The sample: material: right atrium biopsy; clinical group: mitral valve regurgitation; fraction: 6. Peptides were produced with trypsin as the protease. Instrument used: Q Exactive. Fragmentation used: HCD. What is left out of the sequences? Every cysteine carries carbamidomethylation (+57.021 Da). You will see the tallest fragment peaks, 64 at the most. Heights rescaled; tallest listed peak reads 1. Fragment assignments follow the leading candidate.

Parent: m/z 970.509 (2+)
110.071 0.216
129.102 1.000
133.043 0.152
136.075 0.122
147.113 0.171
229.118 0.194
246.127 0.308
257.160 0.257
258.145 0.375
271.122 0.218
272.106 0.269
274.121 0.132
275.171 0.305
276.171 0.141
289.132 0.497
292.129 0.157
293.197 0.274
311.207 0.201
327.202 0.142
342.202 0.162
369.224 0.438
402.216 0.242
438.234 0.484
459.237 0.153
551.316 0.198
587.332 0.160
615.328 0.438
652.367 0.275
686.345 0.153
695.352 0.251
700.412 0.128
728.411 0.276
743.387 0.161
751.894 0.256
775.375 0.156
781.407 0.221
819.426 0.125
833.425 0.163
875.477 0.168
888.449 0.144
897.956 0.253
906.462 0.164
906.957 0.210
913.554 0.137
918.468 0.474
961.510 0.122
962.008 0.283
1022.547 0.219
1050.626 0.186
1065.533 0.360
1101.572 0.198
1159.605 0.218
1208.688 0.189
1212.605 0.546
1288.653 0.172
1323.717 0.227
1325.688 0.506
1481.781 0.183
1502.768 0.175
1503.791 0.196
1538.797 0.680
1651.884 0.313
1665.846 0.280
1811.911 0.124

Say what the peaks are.
147.113 → y1 +K
275.171 → y2 +Q
438.234 → y3 +Y
551.316 → y4 +L
652.367 → y5 +T
781.407 → y6 +E
918.468 → y7 +H
1065.533 → y8 +F
1212.605 → y9 +F
1325.688 → y10 +I
1481.781 → y12 +GV
1538.797 → y13 +G
1651.884 → y14 +I
1811.911 → y15 +C
906.462 → y15++
289.132 → b2 +KC
402.216 → b3 +I
459.237 → b4 +G
615.328 → b6 +GV
728.411 → b7 +I
875.477 → b8 +F
1022.547 → b9 +F
1159.605 → b10 +H
1288.653 → b11 +E
695.352 → b12++ +T
1502.768 → b13 +L
751.894 → b13++
1665.846 → b14 +Y
833.425 → b14++
129.102 → y1-H2O
257.160 → y2-H2O
258.145 → y2-NH3
271.122 → b2-H2O
272.106 → b2-NH3
686.345 → b12-H2O++
743.387 → b13-NH3++
888.449 → b15-H2O++
587.332 → a6
700.412 → a7
961.510 → parent-H2O++
246.127 → internal CI-CO
274.121 → internal CI
292.129 → internal YQ
327.202 → internal IGGV
110.071 → immonium H
133.043 → immonium C(cam)
136.075 → immonium Y
906.957 → y15++ 13C

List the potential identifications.
KCIGGVIFFHETLYQK (prob. 0.99)

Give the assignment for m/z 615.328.
The identity of the m/z 615.328 peak is b6: the first 6 residues (KCIGGV), charge 1+.